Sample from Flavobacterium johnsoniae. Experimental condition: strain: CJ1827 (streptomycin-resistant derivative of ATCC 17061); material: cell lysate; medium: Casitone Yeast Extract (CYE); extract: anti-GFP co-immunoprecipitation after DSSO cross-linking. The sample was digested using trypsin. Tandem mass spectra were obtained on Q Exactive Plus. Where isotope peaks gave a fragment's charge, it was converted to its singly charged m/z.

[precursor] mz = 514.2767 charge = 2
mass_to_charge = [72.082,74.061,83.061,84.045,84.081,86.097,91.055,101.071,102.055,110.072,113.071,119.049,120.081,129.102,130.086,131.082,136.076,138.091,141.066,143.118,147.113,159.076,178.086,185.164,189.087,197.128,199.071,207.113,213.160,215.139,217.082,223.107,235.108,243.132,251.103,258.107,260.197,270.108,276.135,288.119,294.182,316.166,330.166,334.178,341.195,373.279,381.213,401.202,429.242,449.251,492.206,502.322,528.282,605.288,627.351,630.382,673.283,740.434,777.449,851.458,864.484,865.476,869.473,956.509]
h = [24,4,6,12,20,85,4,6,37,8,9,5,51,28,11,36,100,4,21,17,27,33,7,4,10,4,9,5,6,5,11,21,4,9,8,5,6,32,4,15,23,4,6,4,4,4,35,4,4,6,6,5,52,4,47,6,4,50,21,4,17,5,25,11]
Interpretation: ASELVFSFK (very high, 99%)
Mass error: +0.2 ppm | Intensity explained: 71% | Bonds covered: 8 of 8 | Stretches of unproven order: none
Fragment matches: {"86.097": "L/I immonium", "528.282": "y4", "120.081": "F immonium", "740.434": "y6", "627.351": "y5", "102.055": "E immonium", "131.082": "a2", "381.213": "y3", "159.076": "b2", "270.108": "b3-H2O", "129.102": "y1-H2O", "147.113": "y1", "869.473": "y7", "72.082": "V immonium", "294.182": "y2", "141.066": "b2-H2O", "84.081": "K-NH3 immonium", "288.119": "b3", "84.045": "E-H2O immonium", "130.086": "y1-NH3", "217.082": "internal-SE", "956.509": "y8", "189.087": "internal-SE-CO", "243.132": "internal-EL", "199.071": "internal-SE-H2O", "330.166": "internal-SEL", "213.160": "internal-LV", "215.139": "internal-EL-CO", "207.113": "internal-FS-CO", "235.108": "internal-FS", "334.178": "internal-VFS", "401.202": "b4", "316.166": "internal-VFS-H2O", "851.458": "y7-H2O", "185.164": "internal-LV-CO"}